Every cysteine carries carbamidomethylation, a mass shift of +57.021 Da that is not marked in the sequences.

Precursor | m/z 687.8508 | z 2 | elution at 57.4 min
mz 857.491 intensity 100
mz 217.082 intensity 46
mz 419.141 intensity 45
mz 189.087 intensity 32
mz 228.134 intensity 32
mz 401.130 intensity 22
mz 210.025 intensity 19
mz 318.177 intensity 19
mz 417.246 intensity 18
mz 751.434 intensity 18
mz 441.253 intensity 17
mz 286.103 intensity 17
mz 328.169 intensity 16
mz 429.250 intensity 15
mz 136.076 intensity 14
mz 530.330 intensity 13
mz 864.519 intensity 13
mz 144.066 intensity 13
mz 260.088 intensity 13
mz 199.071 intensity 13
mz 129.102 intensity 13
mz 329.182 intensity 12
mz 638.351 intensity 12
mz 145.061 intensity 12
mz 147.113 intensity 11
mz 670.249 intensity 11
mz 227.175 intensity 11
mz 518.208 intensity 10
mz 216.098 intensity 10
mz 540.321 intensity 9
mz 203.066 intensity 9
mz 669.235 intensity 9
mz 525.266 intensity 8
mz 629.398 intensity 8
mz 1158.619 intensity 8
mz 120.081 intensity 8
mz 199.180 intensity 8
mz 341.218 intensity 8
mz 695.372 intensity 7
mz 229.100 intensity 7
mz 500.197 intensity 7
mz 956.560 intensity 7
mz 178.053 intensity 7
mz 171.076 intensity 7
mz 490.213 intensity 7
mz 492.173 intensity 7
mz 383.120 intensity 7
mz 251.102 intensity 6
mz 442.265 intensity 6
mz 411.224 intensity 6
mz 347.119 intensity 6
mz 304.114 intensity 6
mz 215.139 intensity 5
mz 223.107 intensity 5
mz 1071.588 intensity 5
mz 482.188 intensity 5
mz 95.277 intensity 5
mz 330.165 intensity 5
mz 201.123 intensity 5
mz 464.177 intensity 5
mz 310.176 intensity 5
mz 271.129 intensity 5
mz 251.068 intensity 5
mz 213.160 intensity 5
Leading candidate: DTSDVPMVLVGNK
Conf.: high
Modifications: none; Chemical formula: C58H99N15O21S; Calculated monoisotopic mass: 1373.6861 Da; Mass error: +0.7 ppm; Intensity explained: 59%; Bond coverage: 9 of 12; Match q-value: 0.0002; Protein match: small monomeric GTPase (PLOB_00048308, A0ABN8PXM4); Taxon: Porites lobata; Measured neutral mass: 1373.687 Da; Stretches of unproven order: D1-T2, P6-M7, G11-N12
Matched peaks: y8+ 857.49 | b2+ 217.08 | b4+ 419.14 | a2+ 189.09 | b4-H2O+ 401.13 | y3+ 318.18 | y4+ 417.25 | internal-PMVL 441.25 | b3-H2O+ 286.10 | internal-VPM 328.17 | y8++ 429.25 | y5+ 530.33 | b2-H2O+ 199.07 | y1-H2O+ 129.10 | y1+ 147.11 | b5+ 518.21 | internal-PMVLV 540.32 | internal-SD 203.07 | y6+ 629.40 | y11+ 1158.62 | internal-PM 229.10 | b5-H2O+ 500.20 | y9+ 956.56 | a5+ 490.21 | b3+ 304.11 | y10+ 1071.59 | internal-VL 213.16

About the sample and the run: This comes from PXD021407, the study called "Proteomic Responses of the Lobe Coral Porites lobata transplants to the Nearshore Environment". Taxon: Porites lobata. Conditions of this sample: material: coral fragment; extract: host S9 post-mitochondrial protein fraction, tryptic digest. Digestion: trypsin. Setup: Q Exactive, HCD.